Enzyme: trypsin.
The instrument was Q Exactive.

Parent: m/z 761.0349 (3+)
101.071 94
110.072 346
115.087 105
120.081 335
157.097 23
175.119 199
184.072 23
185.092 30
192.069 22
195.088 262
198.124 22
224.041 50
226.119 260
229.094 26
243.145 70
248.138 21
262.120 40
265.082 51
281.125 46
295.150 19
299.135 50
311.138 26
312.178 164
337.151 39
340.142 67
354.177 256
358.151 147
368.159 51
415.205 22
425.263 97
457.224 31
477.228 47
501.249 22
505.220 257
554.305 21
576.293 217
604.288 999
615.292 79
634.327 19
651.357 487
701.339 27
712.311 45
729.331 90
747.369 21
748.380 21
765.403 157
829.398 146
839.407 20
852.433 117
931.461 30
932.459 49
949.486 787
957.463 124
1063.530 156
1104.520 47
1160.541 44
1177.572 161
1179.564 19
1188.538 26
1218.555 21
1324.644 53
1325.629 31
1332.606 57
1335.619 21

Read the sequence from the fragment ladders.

With a charge of 3+, the precursor at m/z 761.0349 amounts to 2280.083 Da as a neutral molecule.

With water plus a proton (19.018) as the starting point, the y ladder from the C-terminus reads:
y1 175.119: +156.101 = R
y2 312.178: +137.059 = H
y3 425.263: +113.085 = L/I
y4 554.305: +129.042 = E
y5 651.357: +97.052 = P
y6 765.403: +114.046 = N
y7 852.433: +87.030 = S
y8 949.486: +97.053 = P
y9 1063.530: +114.044 = N
y10 1177.572: +114.042 = N
y11 1324.644: +147.072 = F
Mass difference, last y ion to MH+: 956.45 = an unassigned stretch

b series (read from the N-terminus; start 1.007, a proton):
b2 195.088: +194.081 = possibly G + H (order not shown)
b3 358.151: +163.063 = Y
b4 505.220: +147.069 = F
b5 604.288: +99.068 = V
b6 701.339: +97.051 = P
b7 829.398: +128.059 = Q
b8 957.463: +128.065 = Q
b9 1104.520: +147.057 = F
b11 1332.606: +228.086 = possibly M + P, or N + N (order not shown)

Combined: (194.081 Da)YFVPQQFNNPSNPELHR. These steps give only the mass of each gap. L stands for leucine or isoleucine, which have the same mass.

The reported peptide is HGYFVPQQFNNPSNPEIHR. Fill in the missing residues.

194.081: HG, 194.080 by calculation
Total: 2280.082 Da calculated, 2280.083 Da from the precursor.

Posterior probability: 99%
Interpreted peaks: 101.071 = immonium Q, 110.072 = immonium H, 120.081 = immonium F, 157.097 = int PS-CO, 175.119 = y1, 185.092 = int PS, 195.088 = b2, 198.124 = int PQ-CO, 226.119 = int PQ, 229.094 = int NN, 262.120 = int FN, 281.125 = int NPS-H2O, 295.150 = y2-NH3, 299.135 = int NPS, 311.138 = int YF, 312.178 = y2, 340.142 = b3-H2O, 354.177 = int PQQ, 358.151 = b3, 368.159 = int GYF, 415.205 = b7++, 425.263 = y3, 477.228 = a4, 501.249 = int PQQF, 505.220 = b4, 554.305 = y4, 576.293 = a5, 604.288 = b5, 615.292 = int PQQFN, 634.327 = y5-NH3, 651.357 = y5, 701.339 = b6, 729.331 = int PQQFNN, 748.380 = y6-NH3, 765.403 = y6, 829.398 = b7, 839.407 = y14++, 852.433 = y7, 932.459 = y8-NH3, 949.486 = y8, 957.463 = b8, 1063.530 = y9, 1104.520 = b9, 1160.541 = y10-NH3, 1177.572 = y10, 1324.644 = y11, 1332.606 = b11